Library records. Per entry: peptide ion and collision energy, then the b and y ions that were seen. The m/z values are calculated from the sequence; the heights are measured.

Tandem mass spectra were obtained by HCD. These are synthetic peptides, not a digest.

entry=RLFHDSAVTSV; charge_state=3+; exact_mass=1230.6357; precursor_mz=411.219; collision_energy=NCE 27
# Mass  norm. int.  annotation
118.086  29.9  y1
205.118  22.2  y2
270.192  1.1  b2
277.664  4.7  b4^2
306.166  0.6  y3
335.177  18.5  b5^2
378.693  70.8  b6^2
414.212  100.0  b7^2
417.261  6.3  b3
463.746  16.6  b8^2
514.270  5.0  b9^2
554.320  7.2  b4
557.786  4.2  b10^2
669.347  7.3  b5
756.379  4.2  b6
827.416  27.4  b7
926.484  6.2  b8
1027.532  0.4  b9

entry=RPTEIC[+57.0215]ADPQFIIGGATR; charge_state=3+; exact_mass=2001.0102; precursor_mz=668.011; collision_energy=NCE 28
# Mass  norm. int.  annotation
175.119  4.0  y1
254.161  0.9  b2
276.167  1.1  y2
287.669  1.1  y6^2
299.171  0.9  b5^2
344.211  0.9  y7^2
379.187  4.0  b6^2
404.225  10.8  y4
414.705  2.4  b7^2
461.247  68.2  y5
472.219  11.8  b8^2
481.775  1.1  y9^2
484.251  5.0  b4
520.745  5.7  b9^2
530.301  33.0  y10^2
574.331  75.1  y6
584.774  30.6  b10^2
597.336  12.2  b5
658.309  49.2  b11^2
687.415  44.2  y7
714.851  10.2  b12^2
757.366  5.1  b6
771.393  2.7  b13^2
828.403  8.8  b7
828.414  8.8  b15^2
834.483  44.1  y8
863.933  2.7  b16^2
943.430  100.0  b8
962.542  6.4  y9
1040.483  2.6  b9
1059.595  14.6  y10
1168.542  26.1  b10
1174.621  1.2  y11
1315.610  11.3  b11
1428.694  3.2  b12

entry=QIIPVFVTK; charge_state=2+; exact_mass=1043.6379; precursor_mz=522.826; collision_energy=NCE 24
# Mass  norm. int.  annotation
147.113  1.8  y1
242.150  20.2  b2
248.160  4.4  y2
345.713  62.4  y6^2
347.229  2.8  y3
355.234  8.5  b3
402.255  8.2  y7^2
494.297  5.9  y4
551.355  0.2  b5
593.366  2.7  y5
690.419  100.0  y6
797.492  0.2  b7
803.503  30.1  y7
898.540  0.3  b8
916.587  1.7  y8

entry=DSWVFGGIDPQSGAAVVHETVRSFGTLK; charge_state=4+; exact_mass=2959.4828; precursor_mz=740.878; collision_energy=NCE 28
# Mass  norm. int.  annotation
147.113  4.7  y1
203.066  3.4  b2
260.197  1.8  y2
361.245  1.5  y3
389.146  49.2  b3
418.266  1.7  y4
488.214  22.5  b4
504.795  1.5  y9^2
629.674  1.6  y18^3
635.282  3.2  b5
637.846  5.7  y11^2
662.025  59.6  y19^3
687.380  4.8  y12^2
700.367  17.2  y20^3
736.915  8.0  y13^2
738.062  1.4  y21^3
757.069  3.7  y22^3
772.433  10.0  y14^2
776.077  5.4  y23^3
799.393  1.4  b23^3
807.952  7.1  y15^2
808.468  5.3  y7
825.099  16.2  y24^3
836.462  25.2  y16^2
862.409  2.7  b8
867.422  1.5  b25^3
879.979  39.3  y17^2
944.008  9.5  y18^2
992.534  100.0  y19^2
1050.048  33.0  y20^2
1106.590  3.0  y21^2
1135.100  2.1  y22^2
1137.626  3.2  y10
1163.611  8.2  y23^2
1237.145  1.5  y24^2
1274.685  3.3  y11
1373.754  2.0  y12

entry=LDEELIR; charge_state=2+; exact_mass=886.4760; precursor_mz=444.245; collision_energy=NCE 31
# Mass  norm. int.  annotation
175.119  30.3  y1
229.118  26.2  b2
288.203  12.0  y2
358.161  3.1  b3
401.287  21.6  y3
487.203  4.1  b4
530.330  28.0  y4
659.372  71.5  y5
774.399  100.0  y6

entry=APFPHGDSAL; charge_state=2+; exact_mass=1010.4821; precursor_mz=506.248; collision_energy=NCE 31
# Mass  norm. int.  annotation
132.102  100.0  y1
169.097  30.5  b2
203.139  19.3  y2
316.166  5.1  b3
361.666  3.2  b7^2
405.182  31.2  b8^2
470.730  49.8  y9^2
550.277  5.7  b5
599.278  28.2  y6
696.331  55.5  y7
722.326  7.1  b7
809.358  43.9  b8
843.400  30.4  y8
880.395  38.8  b9
940.452  10.6  y9

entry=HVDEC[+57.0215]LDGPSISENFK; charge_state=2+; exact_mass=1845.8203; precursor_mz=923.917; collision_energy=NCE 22
# Mass  norm. int.  annotation
147.113  6.5  y1
237.135  50.1  b2
294.181  5.4  y2
352.162  11.6  b3
408.224  10.9  y3
481.204  12.6  b4
537.267  5.0  y4
624.299  27.5  y5
641.235  7.1  b5
737.383  3.6  y6
754.319  20.6  b6
824.415  2.2  y7
850.865  10.2  b15^2
855.388  8.3  y15^2
869.346  95.7  b7
921.468  10.3  y8
978.489  100.0  y9
1093.516  19.0  y10
1110.452  4.4  b10
1206.600  8.4  y11
1223.536  17.1  b11
1310.568  3.7  b12
1366.631  10.0  y12
1439.611  6.2  b13
1495.673  9.8  y13
1553.654  6.5  b14
1610.700  49.3  y14
1709.769  5.0  y15

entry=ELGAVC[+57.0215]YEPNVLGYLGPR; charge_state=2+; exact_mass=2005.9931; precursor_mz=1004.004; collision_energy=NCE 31
# Mass  norm. int.  annotation
175.119  4.2  y1
272.172  4.5  y2
300.155  11.1  b3
329.193  12.4  y3
371.193  18.7  b4
442.277  12.2  y4
470.261  10.5  b5
605.341  4.2  y5
662.362  14.1  y6
775.446  14.1  y7
1085.610  100.0  y10
1214.653  29.8  y11
1377.716  25.3  y12
1537.747  37.3  y13
1636.815  6.8  y14

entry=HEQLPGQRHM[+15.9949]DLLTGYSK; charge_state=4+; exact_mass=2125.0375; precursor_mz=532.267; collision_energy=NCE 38
# Mass  norm. int.  annotation
147.113  34.3  y1
199.108  7.1  y3^2
234.145  51.8  y2
267.109  35.8  b2
361.853  7.3  b9^3
395.167  37.6  b3
397.208  14.2  y3
410.865  6.4  b10^3
449.207  100.0  b11^3
454.230  36.2  y4
473.746  6.9  b8^2
486.902  9.8  b12^3
508.251  38.1  b4
540.272  7.1  y14^3
542.276  16.8  b9^2
555.277  65.0  y5
577.286  14.1  b15^3
668.361  26.9  y6
673.307  31.3  b11^2
781.445  8.2  y7
809.904  5.7  y14^2

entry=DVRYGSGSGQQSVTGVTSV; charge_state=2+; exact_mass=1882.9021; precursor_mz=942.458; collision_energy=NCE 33
# Mass  norm. int.  annotation
118.086  15.2  y1
205.118  94.8  y2
215.103  16.0  b2
306.166  98.2  y3
371.204  67.7  b3
405.234  5.6  y4
440.201  7.4  b9^2
504.231  30.9  b10^2
534.267  19.2  b4
563.304  29.2  y6
568.260  41.8  b11^2
591.289  24.9  b5
611.776  95.1  b12^2
661.310  14.1  b13^2
678.321  27.6  b6
711.834  24.0  b14^2
735.342  27.1  b7
740.345  24.8  b15^2
789.879  3.6  b16^2
822.374  47.9  b8
840.403  6.1  b17^2
879.396  31.5  b9
1007.454  100.0  b10
1135.513  63.6  b11
1206.596  6.2  y13
1222.545  51.8  b12
1293.628  89.6  y14
1321.613  54.2  b13
1422.661  20.6  b14
1479.682  14.1  b15
1578.751  4.7  b16

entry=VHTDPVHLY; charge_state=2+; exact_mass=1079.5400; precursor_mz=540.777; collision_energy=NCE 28
# Mass  norm. int.  annotation
182.081  3.7  y1
237.135  100.0  b2
295.165  20.2  y2
338.182  12.2  b3
393.698  94.7  b7^2
432.224  29.4  y3
450.240  39.5  b8^2
453.209  22.5  b4
491.243  70.8  y8^2
531.293  1.1  y4
550.262  19.5  b5
628.345  36.5  y5
649.330  28.1  b6
743.372  11.1  y6
786.389  13.9  b7
844.420  64.7  y7
899.473  0.6  b8
981.479  2.0  y8

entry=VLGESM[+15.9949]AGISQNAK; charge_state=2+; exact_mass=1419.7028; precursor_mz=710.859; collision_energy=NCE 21
# Mass  norm. int.  annotation
147.113  12.6  y1
213.160  40.1  b2
218.150  8.1  y2
270.181  12.2  b3
332.193  22.2  y3
399.224  30.1  b4
460.251  15.1  y4
468.234  5.4  y9^2
511.750  8.8  y10^2
547.283  82.7  y5
604.782  100.0  y12^2
633.291  13.9  b6
661.324  34.1  y13^2
704.328  27.6  b7
717.389  53.5  y7
761.350  6.5  b8
788.426  31.4  y8
874.434  40.1  b9
935.461  18.2  y9
1022.494  46.4  y10
1151.536  10.1  y11
1208.558  58.0  y12
1274.604  6.3  b13